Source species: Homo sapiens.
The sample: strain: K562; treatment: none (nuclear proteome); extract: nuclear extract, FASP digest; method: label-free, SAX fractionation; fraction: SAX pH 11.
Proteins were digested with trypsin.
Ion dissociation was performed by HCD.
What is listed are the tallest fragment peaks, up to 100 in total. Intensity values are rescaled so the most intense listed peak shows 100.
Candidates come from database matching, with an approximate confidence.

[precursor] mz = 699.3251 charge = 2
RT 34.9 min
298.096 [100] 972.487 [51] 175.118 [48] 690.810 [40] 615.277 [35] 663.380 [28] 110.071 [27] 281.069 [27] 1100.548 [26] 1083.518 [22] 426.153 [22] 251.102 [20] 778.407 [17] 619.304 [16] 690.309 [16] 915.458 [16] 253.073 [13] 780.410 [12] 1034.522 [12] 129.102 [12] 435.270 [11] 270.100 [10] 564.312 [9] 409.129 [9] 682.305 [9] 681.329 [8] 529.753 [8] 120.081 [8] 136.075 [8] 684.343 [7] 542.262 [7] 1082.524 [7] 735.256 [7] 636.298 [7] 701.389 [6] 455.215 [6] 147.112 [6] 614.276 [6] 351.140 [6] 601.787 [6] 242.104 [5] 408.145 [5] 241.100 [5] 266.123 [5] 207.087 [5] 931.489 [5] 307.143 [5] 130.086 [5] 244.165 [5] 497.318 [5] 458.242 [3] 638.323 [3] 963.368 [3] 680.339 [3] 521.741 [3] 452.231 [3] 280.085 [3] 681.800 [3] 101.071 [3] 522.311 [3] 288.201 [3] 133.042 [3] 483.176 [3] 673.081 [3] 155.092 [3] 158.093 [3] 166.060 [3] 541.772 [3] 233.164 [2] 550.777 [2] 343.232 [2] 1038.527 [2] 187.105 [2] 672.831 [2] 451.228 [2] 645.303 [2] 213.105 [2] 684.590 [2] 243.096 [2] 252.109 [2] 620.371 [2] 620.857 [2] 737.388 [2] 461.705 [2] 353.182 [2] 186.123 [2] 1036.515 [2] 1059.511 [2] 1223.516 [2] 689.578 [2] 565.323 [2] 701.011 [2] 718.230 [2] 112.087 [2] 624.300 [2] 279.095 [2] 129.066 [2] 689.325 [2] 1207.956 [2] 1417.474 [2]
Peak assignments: 175.118 (y1 +R), 288.201 (y2 +I), 435.270 (y3 +F), 564.312 (y4 +E), 663.380 (y5 +V), 778.407 (y6 +D), 915.458 (y7 +H), 458.242 (y7^2), 972.487 (y8 +G), 1100.548 (y9 +Q), 550.777 (y9^2), 619.304 (y10^2 +H), 298.096 (b2 +C[Carbamidomethyl]H), 426.153 (b3 +Q), 483.176 (b4 +G), 735.256 (b6 +HD), 963.368 (b8 +VE), 1223.516 (b10 +FI), 158.093 (y1-NH3), 1082.524 (y9-H2O), 1083.518 (y9-NH3), 541.772 (y9-H2O^2), 542.262 (y9-NH3^2), 280.085 (b2-H2O), 408.145 (b3-H2O), 409.129 (b3-NH3), 718.230 (b6-NH3), 133.042 (a1), 270.100 (a2), 690.309 (parent-H2O^2), 690.810 (parent-NH3^2), 266.123 (int HQ), 101.071 (immonium Q), 110.071 (immonium H), 112.087 (immonium R-NH3), 120.081 (immonium F)
Candidate: C[Carbamidomethyl]HQGHDVEFIR (0.99)
Formula: C59H88N20O18S | Mass error: +3.6 ppm | Backbone bonds with an ion: 10 of 10 | Precursor neutral mass: 1396.636 Da | Order taken from the database: none